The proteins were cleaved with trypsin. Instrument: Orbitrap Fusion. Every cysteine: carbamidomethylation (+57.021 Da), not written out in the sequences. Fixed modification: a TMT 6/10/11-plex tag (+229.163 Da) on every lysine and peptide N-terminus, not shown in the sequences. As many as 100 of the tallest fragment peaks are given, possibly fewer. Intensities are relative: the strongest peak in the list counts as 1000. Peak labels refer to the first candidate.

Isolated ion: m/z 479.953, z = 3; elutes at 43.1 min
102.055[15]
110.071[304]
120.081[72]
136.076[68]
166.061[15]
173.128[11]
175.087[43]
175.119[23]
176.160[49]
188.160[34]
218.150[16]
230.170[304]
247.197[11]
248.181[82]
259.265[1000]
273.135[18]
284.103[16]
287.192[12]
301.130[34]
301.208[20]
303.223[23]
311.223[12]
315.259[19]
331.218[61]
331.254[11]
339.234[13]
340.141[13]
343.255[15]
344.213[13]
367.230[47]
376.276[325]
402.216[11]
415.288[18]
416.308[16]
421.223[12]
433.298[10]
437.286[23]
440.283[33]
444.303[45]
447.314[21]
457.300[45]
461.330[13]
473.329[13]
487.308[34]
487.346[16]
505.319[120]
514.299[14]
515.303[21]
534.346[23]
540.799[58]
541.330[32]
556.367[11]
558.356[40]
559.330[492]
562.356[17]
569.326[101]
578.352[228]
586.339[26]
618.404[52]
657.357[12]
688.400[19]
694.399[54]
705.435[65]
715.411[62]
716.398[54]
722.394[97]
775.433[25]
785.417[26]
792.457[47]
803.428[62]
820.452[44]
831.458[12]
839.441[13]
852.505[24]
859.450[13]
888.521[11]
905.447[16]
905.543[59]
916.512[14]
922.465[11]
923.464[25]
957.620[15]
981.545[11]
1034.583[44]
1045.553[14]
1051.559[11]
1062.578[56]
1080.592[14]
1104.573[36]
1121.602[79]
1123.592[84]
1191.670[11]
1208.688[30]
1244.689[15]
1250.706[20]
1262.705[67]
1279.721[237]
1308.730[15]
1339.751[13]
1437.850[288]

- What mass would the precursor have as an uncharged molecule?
  The m/z less the proton mass (1.00728), all multiplied by 3, is 1436.837 Da.

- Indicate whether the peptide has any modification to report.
  Negative.

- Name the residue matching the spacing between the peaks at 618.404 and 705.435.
  Spacing 87.031 -> serine (S), residue mass 87.032.

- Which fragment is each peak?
  - y1, 376.28
- y2, 505.32
- y3, 618.40
- y4, 705.44
- y5, 852.51
- y6, 981.55
- y7++, 569.33
- b1, 301.21
- b5, 820.45
- b7, 1062.58
- y2-H2O, 487.31
- y4-H2O++, 344.21
- b2-NH3, 440.28
- b4-H2O, 715.41
- b4-NH3, 716.40
- b5-NH3, 803.43
- b5-NH3++, 402.22
- b6-NH3, 916.51
- b7-NH3, 1045.55
- a3, 558.36
- a5, 792.46
- a7, 1034.58
- precursor, 1437.85
- imm(E), 102.06
- imm(F), 120.08
- intact tag, 230.17

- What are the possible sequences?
  AREFSLEK (prob. 99%)

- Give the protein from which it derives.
  Elongation factor G (fusA, P80868), residues 2 to 9.

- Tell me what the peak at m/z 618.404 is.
  m/z 618.404 corresponds to y3, i.e. the last 3 residues (LEK), charge 1+.

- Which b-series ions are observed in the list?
  b1, b5 and b7.

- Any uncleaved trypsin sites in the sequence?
  Yes: after R2 (1 in all).